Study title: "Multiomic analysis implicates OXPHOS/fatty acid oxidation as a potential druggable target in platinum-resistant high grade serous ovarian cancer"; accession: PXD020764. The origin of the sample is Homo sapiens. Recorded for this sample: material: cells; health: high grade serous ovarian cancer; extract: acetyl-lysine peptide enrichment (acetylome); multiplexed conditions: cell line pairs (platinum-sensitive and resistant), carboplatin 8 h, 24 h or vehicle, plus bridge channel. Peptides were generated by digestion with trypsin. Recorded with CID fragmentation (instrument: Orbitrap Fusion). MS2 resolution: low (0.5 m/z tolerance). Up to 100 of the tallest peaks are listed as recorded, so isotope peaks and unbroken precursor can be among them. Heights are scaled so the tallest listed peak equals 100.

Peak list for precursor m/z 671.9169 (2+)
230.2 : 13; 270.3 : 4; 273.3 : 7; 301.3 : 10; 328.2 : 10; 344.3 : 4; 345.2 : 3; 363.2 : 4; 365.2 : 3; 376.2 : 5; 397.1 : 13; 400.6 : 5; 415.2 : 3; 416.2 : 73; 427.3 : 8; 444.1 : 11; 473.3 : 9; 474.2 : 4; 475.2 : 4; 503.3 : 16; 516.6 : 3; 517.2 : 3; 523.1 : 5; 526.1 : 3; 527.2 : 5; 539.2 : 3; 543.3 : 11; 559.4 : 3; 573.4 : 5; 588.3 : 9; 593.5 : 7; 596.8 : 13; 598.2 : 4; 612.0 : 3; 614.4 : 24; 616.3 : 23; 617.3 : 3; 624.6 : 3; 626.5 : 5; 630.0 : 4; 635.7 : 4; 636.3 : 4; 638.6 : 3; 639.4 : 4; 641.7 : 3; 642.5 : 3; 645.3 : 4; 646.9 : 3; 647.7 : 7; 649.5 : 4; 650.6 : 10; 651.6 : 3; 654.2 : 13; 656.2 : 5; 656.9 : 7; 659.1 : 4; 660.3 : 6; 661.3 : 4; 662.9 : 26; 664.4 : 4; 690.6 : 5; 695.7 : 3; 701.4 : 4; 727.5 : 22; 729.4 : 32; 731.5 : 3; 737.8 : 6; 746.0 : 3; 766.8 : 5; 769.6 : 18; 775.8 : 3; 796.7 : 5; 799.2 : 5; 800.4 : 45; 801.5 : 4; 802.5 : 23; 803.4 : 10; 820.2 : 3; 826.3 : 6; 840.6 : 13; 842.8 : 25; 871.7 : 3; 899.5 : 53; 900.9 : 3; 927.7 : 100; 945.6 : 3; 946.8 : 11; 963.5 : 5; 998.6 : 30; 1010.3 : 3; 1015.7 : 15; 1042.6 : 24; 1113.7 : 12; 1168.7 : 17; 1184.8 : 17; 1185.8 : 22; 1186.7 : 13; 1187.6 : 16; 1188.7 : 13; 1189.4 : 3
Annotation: 273.3 = a1+; 301.3 = b1+; 328.2 = y2-NH3+; 345.2 = y2+; 416.2 = b2+; 427.3 = y3-NH3+; 444.1 = y3+; 475.2 = a3+; 503.3 = b3+; 543.3 = y4+; 588.3 = a4+; 598.2 = b4-H2O+; 614.4 = y5+; 616.3 = b4+; 617.3 = b4+ M+1; 662.9 = prec-H2O++; 701.4 = a5+; 727.5 = y6+; 729.4 = b5+; 800.4 = b6+; 801.5 = b6+ M+1; 840.6 = y7+; 899.5 = b7+; 927.7 = y8+; 998.6 = b8+; 1042.6 = y9+; 1168.7 = b9+
Top hit: (tmt)-ADSLLAVVK(ac)R - almost certain, 99%
Mods: a TMT 6/10/11-plex tag on the N-terminus and acetylation on K9
Intensity explained: 55%
Bond coverage: 9 of 9
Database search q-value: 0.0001